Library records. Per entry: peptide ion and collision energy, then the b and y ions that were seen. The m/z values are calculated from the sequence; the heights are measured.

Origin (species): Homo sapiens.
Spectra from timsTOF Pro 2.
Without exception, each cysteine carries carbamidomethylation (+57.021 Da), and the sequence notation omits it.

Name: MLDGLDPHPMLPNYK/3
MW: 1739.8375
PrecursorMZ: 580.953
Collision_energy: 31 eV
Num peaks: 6
521.2719 48 y4
548.7841 93 y9++
645.2913 100 b6
662.8395 98 y11++
765.3964 59 y6
862.4492 27 y7

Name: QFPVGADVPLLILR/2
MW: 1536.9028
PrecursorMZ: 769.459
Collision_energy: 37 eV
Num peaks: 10
276.1343 81 b2
373.1870 66 b3
401.2871 62 y3
514.3712 75 y4
724.5080 63 y6
823.5764 100 y7
938.6033 76 y8
1066.6619 61 y10
1165.7303 61 y11
1262.7831 41 y12

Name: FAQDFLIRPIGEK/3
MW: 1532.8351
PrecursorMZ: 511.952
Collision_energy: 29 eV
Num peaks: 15
333.1768 62 y3
347.1714 97 b3
462.1983 50 b4
463.2951 61 y8++
536.8293 100 y9++
543.3137 50 y5
594.3428 73 y10++
658.3721 58 y11++
693.8906 88 y12++
699.4148 52 y6
812.4988 90 y7
925.5829 73 y8
1072.6514 51 y9
1088.5887 26 b9
1187.6783 95 y10